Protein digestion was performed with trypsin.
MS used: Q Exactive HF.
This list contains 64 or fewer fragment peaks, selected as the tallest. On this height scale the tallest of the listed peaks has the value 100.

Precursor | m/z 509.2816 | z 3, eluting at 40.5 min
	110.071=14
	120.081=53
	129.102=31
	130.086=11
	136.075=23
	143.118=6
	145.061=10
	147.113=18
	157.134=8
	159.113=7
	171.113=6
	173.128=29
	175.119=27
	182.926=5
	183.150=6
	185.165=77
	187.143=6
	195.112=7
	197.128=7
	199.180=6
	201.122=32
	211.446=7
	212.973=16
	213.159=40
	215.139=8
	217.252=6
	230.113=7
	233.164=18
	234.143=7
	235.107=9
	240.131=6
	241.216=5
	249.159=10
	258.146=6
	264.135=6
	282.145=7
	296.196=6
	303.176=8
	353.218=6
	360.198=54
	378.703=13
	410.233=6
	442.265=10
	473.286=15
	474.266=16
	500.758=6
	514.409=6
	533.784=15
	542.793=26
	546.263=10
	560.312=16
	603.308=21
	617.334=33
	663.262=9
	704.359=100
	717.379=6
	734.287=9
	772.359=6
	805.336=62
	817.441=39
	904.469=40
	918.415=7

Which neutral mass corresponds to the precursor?
Applying (m/z − 1.00728) × 3 yields 1524.823 Da.

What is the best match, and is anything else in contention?
VLTQPPSVSGSLGQR, probability 99%

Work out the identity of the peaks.
185.165 = a_2, 360.198 = y_3, 213.159 = b_2, 617.334 = y_6, 175.119 = y_1, 542.793 = y_11²⁺, 560.312 = y_5, 533.784 = y_11-H2O²⁺, 473.286 = y_4, 442.265 = b_4, 303.176 = y_2, 282.145 = int. PPS, 264.135 = int. PPS-H2O, 258.146 = int. GSL, 296.196 = b_3-H2O

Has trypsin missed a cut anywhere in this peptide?
No.